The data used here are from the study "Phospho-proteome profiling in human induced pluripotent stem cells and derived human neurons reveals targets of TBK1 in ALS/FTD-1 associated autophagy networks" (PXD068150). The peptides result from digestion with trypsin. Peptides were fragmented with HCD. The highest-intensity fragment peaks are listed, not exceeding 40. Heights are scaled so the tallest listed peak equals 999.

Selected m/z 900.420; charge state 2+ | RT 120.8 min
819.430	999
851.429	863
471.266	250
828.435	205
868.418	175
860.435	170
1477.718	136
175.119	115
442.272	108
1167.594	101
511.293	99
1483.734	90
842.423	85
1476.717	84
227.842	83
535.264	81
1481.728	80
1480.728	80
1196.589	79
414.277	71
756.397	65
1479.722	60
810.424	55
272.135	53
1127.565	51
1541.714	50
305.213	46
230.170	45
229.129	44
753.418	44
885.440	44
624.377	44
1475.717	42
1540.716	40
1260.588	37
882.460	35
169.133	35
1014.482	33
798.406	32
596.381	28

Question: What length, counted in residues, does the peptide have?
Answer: 12 amino acid residues.

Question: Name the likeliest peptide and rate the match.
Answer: (tmtpro)-HS(ph)LEEGLDM(ox)VNR, very high, 99%

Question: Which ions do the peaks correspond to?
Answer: 175.119 [y1] | 272.135 [y2-17] | 305.213 [intact tag] | 414.277 [a1] | 442.272 [b1] | 471.266 [y4-64] | 511.293 [b2-98] | 535.264 [y4] | 624.377 [b3-98] | 753.418 [b4-98] | 756.397 [y7-64] | 851.429 [parent-98^2] | 868.418 [parent-64^2] | 882.460 [b5-98] | 885.440 [y8-64] | 1014.482 [y9-64] | 1127.565 [y10-64] | 1167.594 [b8-98] | 1260.588 [y11-98]

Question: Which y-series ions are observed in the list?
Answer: y1 and y4.

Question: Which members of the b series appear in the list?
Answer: b1.